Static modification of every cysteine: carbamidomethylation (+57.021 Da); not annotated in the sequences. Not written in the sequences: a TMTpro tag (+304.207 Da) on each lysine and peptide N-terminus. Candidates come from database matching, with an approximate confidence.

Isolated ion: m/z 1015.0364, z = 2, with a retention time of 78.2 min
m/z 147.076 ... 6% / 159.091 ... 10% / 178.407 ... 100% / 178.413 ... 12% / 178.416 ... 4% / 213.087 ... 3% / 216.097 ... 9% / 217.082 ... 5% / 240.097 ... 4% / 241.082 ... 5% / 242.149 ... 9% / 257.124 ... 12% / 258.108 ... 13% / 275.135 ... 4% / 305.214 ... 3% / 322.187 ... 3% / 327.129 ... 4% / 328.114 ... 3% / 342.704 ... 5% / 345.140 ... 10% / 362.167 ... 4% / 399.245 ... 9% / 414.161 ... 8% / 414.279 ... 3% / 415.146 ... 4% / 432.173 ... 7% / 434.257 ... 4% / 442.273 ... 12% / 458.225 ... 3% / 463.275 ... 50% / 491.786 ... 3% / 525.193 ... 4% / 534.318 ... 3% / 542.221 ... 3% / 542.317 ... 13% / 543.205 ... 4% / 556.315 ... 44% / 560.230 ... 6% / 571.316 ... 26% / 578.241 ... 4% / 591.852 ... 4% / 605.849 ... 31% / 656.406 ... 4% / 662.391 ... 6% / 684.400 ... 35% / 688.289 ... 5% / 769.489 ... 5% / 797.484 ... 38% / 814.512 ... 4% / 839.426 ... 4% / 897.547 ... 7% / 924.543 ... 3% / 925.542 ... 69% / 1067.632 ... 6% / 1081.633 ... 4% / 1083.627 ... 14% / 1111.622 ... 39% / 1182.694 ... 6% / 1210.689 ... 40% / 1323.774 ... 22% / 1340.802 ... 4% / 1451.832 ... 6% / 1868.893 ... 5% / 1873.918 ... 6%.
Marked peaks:
- 147.076: y1 +Q
- 275.135: y2 +Q
- 362.167: y3 +S
- 578.241: y5 +TD
- 442.273: b1 +H
- 571.316: b2 +E
- 684.400: b3 +I
- 797.484: b4 +L
- 925.542: b5 +Q
- 1111.622: b6 +W
- 1210.689: b7 +V
- 605.849: b7++
- 1323.774: b8 +L
- 662.391: b8++
- 1451.832: b9 +Q
- 257.124: y2-H2O
- 258.108: y2-NH3
- 345.140: y3-NH3
- 560.230: y5-H2O
- 688.289: y6-H2O
- 414.279: a1
- 656.406: a3
- 769.489: a4
- 897.547: a5
- 1083.627: a6
- 1182.694: a7
- 216.097: int. SQ
- 217.082: int. TD
- 242.149: int. LQ
- 432.173: int. QTDS
- 458.225: int. LQTD
- 159.091: immonium W
- 305.214: intact tag
Candidate: HEILQWVLQTDSQQ
ID confidence: 0.99
Mods: only the fixed ones
Formula: C84[13C]7H142N22[15N]2O28
Monoisotopic mass: 2028.0601 Da
Cleavages seen: 12 of 13
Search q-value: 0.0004
Protein's organism: Homo sapiens

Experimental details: The sample derives from Homo sapiens. The sample: strain: HCT116; material: cell lysate; extract: soluble fraction after 48-58 °C heat gradient; multiplexed treatments: water control, O-acetyl-ADP-ribose, ADP-ribose, nicotinamide, NAD, AMP (1 mM each). The proteins had been digested by trypsin. Mass spectrometer: Orbitrap Fusion Lumos. Fragmentation method: HCD.